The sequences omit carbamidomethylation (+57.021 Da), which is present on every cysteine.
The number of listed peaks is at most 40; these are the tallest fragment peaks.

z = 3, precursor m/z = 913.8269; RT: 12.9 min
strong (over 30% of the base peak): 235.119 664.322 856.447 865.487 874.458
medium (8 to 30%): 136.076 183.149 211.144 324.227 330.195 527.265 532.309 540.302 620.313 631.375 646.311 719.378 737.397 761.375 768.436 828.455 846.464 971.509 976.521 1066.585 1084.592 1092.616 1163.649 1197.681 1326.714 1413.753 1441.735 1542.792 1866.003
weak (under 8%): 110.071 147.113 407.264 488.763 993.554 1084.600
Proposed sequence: HPLMGQPLPLITDYAVQPHVGTGAVK [secure, 99%]
Formula: C125H199N33O34S | Precursor mass error: +0.4 ppm | Bond coverage: 17 of 25 | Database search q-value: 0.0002 | Measured neutral mass: 2738.459 Da | Order not shown by the fragments: H1-P2, L3-Q6, G21-V25
Ions assigned:
m/z 865.49: y9+
m/z 874.46: b8+
m/z 664.32: b6+
m/z 856.45: b8-H2O+
m/z 235.12: b2+
m/z 532.31: y6+
m/z 211.14: internal PL
m/z 768.44: y8+
m/z 976.52: y10-NH3+
m/z 761.38: b7+
m/z 1163.65: y12+
m/z 183.15: internal PL-CO
m/z 631.38: y7+
m/z 1197.68: b11+
m/z 971.51: b9+
m/z 646.31: b6-H2O+
m/z 1092.62: y11+
m/z 136.08: Y immonium
m/z 540.30: internal PLITD
m/z 1066.59: b10-H2O+
m/z 846.46: a8+
m/z 1326.71: y13+
m/z 324.23: internal LPL
m/z 330.20: b3-H2O+
m/z 1542.79: y15+
m/z 1866.00: y18+
m/z 1413.75: b13+
m/z 1441.74: y14+
m/z 527.27: internal PLMGQ
m/z 147.11: y1+
m/z 1084.60: b10+
m/z 993.55: y10+
m/z 110.07: H immonium
m/z 488.76: y10-NH3++

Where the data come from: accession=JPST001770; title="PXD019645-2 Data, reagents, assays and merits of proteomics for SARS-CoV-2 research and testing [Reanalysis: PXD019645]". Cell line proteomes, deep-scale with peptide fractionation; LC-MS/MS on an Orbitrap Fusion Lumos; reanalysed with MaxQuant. The digesting enzyme was trypsin. The peptides were measured on Orbitrap Fusion Lumos.